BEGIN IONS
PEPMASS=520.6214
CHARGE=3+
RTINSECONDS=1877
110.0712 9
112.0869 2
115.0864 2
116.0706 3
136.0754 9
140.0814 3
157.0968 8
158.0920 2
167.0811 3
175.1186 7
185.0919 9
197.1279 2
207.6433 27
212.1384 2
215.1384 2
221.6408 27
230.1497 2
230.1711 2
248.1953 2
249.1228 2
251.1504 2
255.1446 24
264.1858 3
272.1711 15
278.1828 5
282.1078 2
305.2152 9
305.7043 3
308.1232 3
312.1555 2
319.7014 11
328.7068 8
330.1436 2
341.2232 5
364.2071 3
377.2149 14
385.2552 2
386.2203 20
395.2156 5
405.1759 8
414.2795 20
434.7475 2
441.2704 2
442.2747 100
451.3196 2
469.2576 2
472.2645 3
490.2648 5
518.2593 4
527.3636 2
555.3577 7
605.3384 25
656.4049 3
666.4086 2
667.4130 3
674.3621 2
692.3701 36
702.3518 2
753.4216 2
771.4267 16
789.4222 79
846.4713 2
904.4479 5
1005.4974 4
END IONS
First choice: [TMTpro]-HLTDPSYGIPR
Estimated probability: 0.98
Cleavages seen: 9 of 10; Species: Homo sapiens; Neutral mass: 1558.842 Da; Order not fixed by the main ion series: Y7-G8
Interpreted peaks: 110.07 [immonium H]; 112.09 [immonium R-NH3]; 136.08 [immonium Y]; 157.10 [internal PS-CO]; 158.09 [y(1)-NH3]; 167.08 [internal PS-H2O]; 175.12 [y(1)]; 185.09 [internal PS]; 197.13 [internal LT-H2O]; 215.14 [internal LT]; 221.64 [b(1)++]; 255.14 [y(2)-NH3]; 272.17 [y(2)]; 278.18 [b(2)++]; 305.22 [tag ion]; 308.12 [internal SYG]; 319.70 [b(3)-H2O++]; 328.71 [b(3)++]; 377.21 [b(4)-H2O++]; 385.26 [y(3)]; 386.22 [b(4)++]; 395.22 [y(7)++]; 405.18 [internal PSYG]; 414.28 [a(1)]; 434.75 [b(5)++]; 442.27 [b(1)]; 469.26 [b(6)-H2O++]; 518.26 [internal PSYGI]; 527.36 [a(2)]; 555.36 [b(2)]; 605.34 [y(5)]; 656.40 [b(3)]; 674.36 [y(6)-H2O]; 692.37 [y(6)]; 753.42 [b(4)-H2O]; 771.43 [b(4)]; 789.42 [y(7)]; 904.45 [y(8)]; 1005.50 [y(9)]

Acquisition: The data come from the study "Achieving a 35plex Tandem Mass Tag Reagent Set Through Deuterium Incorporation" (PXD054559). Source organism: Homo sapiens. Proteolysis was carried out with trypsin. Fragmentation by HCD.